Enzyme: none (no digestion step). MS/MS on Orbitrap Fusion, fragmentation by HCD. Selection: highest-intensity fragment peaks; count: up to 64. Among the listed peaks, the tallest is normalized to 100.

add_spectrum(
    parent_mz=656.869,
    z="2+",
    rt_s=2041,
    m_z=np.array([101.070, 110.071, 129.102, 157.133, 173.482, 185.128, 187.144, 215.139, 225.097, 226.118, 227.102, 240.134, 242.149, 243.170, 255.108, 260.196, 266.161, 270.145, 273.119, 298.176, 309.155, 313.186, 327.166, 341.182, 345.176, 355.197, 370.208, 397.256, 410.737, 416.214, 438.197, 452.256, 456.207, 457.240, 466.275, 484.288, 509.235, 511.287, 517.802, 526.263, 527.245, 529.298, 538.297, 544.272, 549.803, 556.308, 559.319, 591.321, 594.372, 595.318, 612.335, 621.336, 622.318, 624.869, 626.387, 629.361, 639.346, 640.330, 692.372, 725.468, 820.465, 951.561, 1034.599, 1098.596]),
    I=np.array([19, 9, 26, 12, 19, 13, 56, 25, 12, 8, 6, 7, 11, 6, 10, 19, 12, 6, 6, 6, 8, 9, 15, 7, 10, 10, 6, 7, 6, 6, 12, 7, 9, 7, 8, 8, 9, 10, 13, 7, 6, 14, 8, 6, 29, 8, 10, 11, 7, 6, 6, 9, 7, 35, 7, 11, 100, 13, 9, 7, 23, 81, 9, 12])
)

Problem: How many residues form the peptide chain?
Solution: A total of 11 residues.

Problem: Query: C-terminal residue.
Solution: Leucine or isoleucine (L/I).

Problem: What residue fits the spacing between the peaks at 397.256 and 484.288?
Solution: It works out to 87.032, which fits serine (S) (residue mass 87.032).

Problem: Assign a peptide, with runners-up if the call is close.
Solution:
#1 TLM[Oxidation]PEKLSHKL [firm]

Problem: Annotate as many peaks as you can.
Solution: {"110.07": "immonium H", "187.14": "a2", "215.14": "b2", "243.17": "y2-NH3", "260.20": "y2", "298.18": "b3-CH4SO", "355.20": "internal PEK", "397.26": "y3", "466.28": "y4-H2O", "484.29": "y4", "517.80": "y9-CH4SO^2", "549.80": "y9^2", "591.32": "b10^2", "624.87": "p-CH4SO^2", "692.37": "internal PEKLSH", "725.47": "y6", "951.56": "y8", "1034.60": "y9-CH4SO", "1098.60": "y9"}

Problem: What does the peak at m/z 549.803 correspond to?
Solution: m/z: 549.803 | Ion: y9^2 | Description: the last 9 residues (MPEKLSHKL), charge 2+

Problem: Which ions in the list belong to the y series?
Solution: y2, y3, y4, y6, y8 and y9.

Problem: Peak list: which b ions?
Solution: b2 and b10.

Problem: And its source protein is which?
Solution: Small ribosomal subunit protein uS7m (MRPS7, Q9Y2R9), residues 199 to 209.